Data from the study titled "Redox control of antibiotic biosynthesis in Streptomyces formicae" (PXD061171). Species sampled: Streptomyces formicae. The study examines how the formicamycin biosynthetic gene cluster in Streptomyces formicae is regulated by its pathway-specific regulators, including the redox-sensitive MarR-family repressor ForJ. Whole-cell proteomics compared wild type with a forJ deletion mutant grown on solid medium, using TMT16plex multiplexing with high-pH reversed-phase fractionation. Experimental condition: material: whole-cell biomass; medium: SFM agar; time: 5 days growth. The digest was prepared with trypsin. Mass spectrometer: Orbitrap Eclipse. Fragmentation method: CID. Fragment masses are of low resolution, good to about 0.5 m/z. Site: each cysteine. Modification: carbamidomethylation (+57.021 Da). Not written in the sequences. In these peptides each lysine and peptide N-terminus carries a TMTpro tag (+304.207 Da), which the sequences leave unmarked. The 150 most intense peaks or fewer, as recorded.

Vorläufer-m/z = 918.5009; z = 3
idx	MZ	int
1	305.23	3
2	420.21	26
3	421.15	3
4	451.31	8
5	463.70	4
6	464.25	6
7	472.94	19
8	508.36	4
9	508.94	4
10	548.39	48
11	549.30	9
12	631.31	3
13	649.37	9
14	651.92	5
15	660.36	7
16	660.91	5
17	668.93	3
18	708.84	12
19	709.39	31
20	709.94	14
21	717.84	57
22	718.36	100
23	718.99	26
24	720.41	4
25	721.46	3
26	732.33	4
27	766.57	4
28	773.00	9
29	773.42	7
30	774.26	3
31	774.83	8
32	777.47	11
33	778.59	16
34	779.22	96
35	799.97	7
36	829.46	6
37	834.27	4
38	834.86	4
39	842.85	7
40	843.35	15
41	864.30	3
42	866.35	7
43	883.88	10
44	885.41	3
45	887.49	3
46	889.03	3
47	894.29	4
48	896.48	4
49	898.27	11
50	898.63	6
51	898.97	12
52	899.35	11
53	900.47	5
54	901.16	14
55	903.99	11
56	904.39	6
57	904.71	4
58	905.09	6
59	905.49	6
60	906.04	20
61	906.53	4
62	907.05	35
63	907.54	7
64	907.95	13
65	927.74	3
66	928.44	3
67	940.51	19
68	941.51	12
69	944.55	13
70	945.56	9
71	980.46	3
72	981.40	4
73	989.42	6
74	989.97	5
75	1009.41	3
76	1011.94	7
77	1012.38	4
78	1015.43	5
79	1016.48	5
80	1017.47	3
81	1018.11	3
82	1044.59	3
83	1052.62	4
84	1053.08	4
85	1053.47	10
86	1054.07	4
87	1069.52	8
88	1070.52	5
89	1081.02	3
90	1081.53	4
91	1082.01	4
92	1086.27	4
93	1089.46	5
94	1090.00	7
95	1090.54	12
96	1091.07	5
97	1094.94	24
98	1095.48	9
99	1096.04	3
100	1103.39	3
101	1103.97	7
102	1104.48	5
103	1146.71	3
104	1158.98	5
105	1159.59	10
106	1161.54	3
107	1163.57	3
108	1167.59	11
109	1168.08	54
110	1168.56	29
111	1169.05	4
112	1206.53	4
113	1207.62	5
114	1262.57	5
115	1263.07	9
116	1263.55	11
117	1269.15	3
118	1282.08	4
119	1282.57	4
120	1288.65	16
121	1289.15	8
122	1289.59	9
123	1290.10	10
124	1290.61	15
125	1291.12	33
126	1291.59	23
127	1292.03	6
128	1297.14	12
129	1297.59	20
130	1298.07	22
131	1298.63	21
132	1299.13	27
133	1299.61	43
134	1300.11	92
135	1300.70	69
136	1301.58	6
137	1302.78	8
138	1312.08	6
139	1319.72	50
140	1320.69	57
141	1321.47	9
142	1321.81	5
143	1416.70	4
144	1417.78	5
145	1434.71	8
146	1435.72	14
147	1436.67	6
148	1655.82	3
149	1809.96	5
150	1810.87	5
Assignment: DRRPDVIYDLHEYGATPK
Confidence: 0.99
Molecular formula: C111[13C]14H195N29[15N]4O36; Calculated mass: 2752.4794 Da; Precursor error: +0.5 ppm; Explained intensity: 29%; From protein: Putative carboxypeptidase (KY5_7109, A0A291QKS6)
Matched peaks: 420.21 is b1+, 421.15 is b1+ M+1, 451.31 is y1+, 548.39 is y2+, 549.30 is y2+ M+1, 649.37 is y3+, 708.84 is b9-H2O++ or y10-H2O++, 717.84 is y10++ or b9++, 720.41 is y4+, 732.33 is b3+, 774.83 is b10++, 777.47 is y5+, 779.22 is y17+++, 829.46 is b4+, 843.35 is b11++, 898.97 is b12-NH3++ or b12-H2O++, 907.54 is b12++, 940.51 is y6+, 941.51 is y6+ M+1, 944.55 is b5+, 945.56 is b5+ M+1, 1053.47 is b15++, 1069.52 is y7+, 1070.52 is y7+ M+1, 1168.08 is y17++, 1206.53 is y8+, 1319.72 is y9+ or b8+, 1809.96 is y13+, 1810.87 is y13+ M+1